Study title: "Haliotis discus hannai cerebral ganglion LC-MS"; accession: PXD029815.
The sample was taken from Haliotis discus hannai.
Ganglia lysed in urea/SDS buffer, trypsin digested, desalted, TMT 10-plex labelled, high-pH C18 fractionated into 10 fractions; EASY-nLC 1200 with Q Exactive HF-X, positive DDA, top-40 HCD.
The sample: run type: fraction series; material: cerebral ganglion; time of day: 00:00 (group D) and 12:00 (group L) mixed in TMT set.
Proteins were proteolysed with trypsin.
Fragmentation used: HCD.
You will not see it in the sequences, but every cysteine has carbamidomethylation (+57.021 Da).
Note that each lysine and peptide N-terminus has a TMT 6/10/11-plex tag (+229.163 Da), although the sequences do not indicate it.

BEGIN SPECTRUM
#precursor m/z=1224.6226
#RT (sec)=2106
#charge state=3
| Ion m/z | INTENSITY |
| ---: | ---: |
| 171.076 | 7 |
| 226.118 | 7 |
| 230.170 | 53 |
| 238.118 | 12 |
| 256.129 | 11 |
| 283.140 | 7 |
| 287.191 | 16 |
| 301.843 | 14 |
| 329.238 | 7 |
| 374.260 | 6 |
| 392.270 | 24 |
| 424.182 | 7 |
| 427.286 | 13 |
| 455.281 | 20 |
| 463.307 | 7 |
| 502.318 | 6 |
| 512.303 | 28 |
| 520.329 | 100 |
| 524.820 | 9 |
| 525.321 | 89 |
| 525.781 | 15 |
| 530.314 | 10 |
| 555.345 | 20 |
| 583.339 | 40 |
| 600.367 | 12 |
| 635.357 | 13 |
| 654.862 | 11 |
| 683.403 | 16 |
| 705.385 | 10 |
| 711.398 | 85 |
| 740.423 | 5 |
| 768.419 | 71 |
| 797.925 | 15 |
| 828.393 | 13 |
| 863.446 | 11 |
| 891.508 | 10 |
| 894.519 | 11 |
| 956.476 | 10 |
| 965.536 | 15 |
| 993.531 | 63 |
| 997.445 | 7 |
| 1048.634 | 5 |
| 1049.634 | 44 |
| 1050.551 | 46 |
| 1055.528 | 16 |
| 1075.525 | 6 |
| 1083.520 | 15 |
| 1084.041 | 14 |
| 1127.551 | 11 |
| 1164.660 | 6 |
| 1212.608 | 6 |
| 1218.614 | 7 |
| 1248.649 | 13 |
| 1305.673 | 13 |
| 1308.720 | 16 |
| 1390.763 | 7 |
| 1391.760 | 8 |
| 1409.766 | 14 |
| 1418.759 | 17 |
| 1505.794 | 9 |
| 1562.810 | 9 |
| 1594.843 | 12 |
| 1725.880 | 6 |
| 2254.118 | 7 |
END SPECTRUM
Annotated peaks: y13 at 1725.880, y13^2+ at 863.446, y15^2+ +GE at 956.476, y17^2+ +PT at 1055.528, y18^2+ +G at 1084.041, y19 +S at 2254.118, y19^2+ at 1127.551, y21^2+ +GL at 1212.608, b1 +G at 287.191, b3 +PA at 455.281, b4 +G at 512.303, b5 +A at 583.339, b6 +Q at 711.398, b7 +G at 768.419, b9 +PQ at 993.531, b10 +G at 1050.551, b12 +PT at 1248.649, b13 +G at 1305.673, b14 +L at 1418.759, b15 +S at 1505.794, b16 +G at 1562.810, y18-NH3^2+ at 1075.525, a3 at 427.286, a5 at 555.345, a6 at 683.403, a7 at 740.423, a9 at 965.536, a14 at 1390.763, precursor-H2O^3+ at 1218.614, internal PQ at 226.118, internal GPT-H2O at 238.118, internal GPT at 256.129, internal QGP at 283.140, internal DGK at 530.314, tag ion at 230.170, a14 isotope at 1391.760
Peptide call: GPAGAQGPQGPTGLSGPTGEM[+15.9949]GQTGSDGKDGAK
Estimated probability: 0.90
Competing matches: none
Mods: oxidation on M21
Error: -0.2 ppm
Matched intensity: 58%
Bond coverage: 15 of 32
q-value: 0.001